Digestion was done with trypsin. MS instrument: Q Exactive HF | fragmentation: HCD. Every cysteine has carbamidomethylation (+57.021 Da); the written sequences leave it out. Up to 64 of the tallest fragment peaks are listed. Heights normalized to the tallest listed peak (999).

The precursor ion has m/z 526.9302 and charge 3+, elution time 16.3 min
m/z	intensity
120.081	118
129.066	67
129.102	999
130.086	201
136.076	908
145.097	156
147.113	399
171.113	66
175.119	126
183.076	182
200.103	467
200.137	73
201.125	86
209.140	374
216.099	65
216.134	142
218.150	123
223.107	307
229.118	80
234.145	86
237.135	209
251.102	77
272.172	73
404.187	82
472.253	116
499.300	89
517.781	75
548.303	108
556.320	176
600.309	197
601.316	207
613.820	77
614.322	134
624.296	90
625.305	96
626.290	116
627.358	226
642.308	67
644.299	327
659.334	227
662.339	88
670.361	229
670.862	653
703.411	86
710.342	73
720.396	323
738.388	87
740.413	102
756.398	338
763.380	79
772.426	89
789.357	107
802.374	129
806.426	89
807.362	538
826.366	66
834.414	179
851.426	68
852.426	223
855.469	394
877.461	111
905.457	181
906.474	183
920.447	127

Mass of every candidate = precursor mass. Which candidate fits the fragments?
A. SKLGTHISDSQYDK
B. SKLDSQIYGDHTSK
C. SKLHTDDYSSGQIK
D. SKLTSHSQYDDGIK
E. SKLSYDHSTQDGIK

Answer: B

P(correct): 99%
Annotation:
147.113,y1
234.145,y2
472.253,y4
644.299,y6
807.362,y7
404.187,y7^2
920.447,y8
216.134,b2
659.334,b6
772.426,b7
129.102,y1-18
130.086,y1-17
626.290,y6-18
789.357,y7-18
642.308,b6-17
136.076,immonium Y